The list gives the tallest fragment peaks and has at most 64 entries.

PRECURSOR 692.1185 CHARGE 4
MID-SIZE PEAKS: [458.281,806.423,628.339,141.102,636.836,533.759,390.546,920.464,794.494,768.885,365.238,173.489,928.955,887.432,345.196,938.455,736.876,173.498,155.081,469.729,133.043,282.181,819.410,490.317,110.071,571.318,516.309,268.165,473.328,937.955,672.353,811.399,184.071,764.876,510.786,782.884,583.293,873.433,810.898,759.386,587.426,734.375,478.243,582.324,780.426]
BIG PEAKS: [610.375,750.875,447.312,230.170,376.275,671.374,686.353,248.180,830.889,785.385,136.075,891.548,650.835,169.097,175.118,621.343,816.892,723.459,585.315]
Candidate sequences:
1. [TMT6plex]-K[TMT6plex]H[Carbamidomethyl]NNC[Carbamidomethyl]MAEC[Carbamidomethyl]LTPAIYAK[TMT6plex] (0.70)
Measured neutral mass: 2764.445 Da
Assigned peaks: 376.28 y1 +K[TMT6plex], 447.31 y2 +A, 610.38 y3 +Y, 723.46 y4 +I, 794.49 y5 +A, 891.55 y6 +P, 587.43 b1 +[TMT6plex]-K[TMT6plex], 585.32 b5^2, 390.55 b5^3, 650.84 b6^2 +M, 686.35 b7^2 +A, 750.88 b8^2 +E, 830.89 b9^2 +C[Carbamidomethyl], 887.43 b10^2 +L, 937.96 b11^2 +T, 928.96 b11-18^2, 141.10 PA-28 internal, 169.10 PA internal, 282.18 PAI internal, 110.07 imm. H, 133.04 imm. C(cam), 136.08 imm. Y, 230.17 intact tag, 938.46 b11^2 iso1

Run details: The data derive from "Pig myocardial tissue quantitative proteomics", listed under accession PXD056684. The sample analysed here came from Sus scrofa domesticus. Protease: trypsin. Spectra from Orbitrap Fusion, fragmentation method HCD.